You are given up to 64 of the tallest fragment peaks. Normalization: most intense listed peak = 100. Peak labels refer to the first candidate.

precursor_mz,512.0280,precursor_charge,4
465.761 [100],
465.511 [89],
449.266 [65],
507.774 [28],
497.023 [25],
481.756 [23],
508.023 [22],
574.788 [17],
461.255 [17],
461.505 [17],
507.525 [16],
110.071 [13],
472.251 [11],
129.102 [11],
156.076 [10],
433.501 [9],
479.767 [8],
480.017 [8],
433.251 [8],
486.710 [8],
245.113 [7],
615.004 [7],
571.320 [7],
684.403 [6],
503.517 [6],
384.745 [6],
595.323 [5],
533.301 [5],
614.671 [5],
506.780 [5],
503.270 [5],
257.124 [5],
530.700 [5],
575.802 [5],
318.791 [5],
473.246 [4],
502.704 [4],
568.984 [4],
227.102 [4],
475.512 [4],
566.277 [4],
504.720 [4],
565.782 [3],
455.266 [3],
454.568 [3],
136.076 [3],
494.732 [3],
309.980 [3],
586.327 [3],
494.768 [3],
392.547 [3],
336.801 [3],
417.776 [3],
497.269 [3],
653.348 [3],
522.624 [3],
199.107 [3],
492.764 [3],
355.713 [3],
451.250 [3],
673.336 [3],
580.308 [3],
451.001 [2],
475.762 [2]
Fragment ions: 245.11 y2 | 472.25 y4 | 571.32 y5 | 684.40 y6 | 449.27 y8 2+ | 506.78 y9 2+ | 522.62 y13 3+ | 465.51 y15 4+ | 574.79 b9 2+ | 454.57 b11 3+ | 227.10 y2-H2O | 565.78 b9-H2O 2+ | 566.28 b9-NH3 2+ | 507.53 precursor-H2O 4+ | 507.77 precursor-NH3 4+ | 110.07 imm(H) | 465.76 y15 4+ M+1 | 508.02 precursor-NH3 4+ M+1
Ranking: {"ADHRFLRHDGRLVARPE": 0.99}
Mods: none
Monoisotopic mass: 2044.0827 Da
Share of listed intensity explained: 59%
Cleavages seen: 8 of 16
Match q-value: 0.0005
Protein's organism: Homo sapiens
Measured neutral mass: 2044.083 Da
Stretches of unproven order: A1-D2, H3-R4, F5-H8, G10-R11, A14-R15, P16-E17

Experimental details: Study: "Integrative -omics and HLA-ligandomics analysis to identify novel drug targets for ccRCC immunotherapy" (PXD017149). Taxon: Homo sapiens. Experimental condition: material: tumor tissue; clinical group: clear cell renal cell carcinoma; extract: HLA class II peptides (Tü39 and L243 immunoprecipitation). No digest: the peptides were measured without adding a protease. Mass spectrometer LTQ Orbitrap, fragmentation HCD.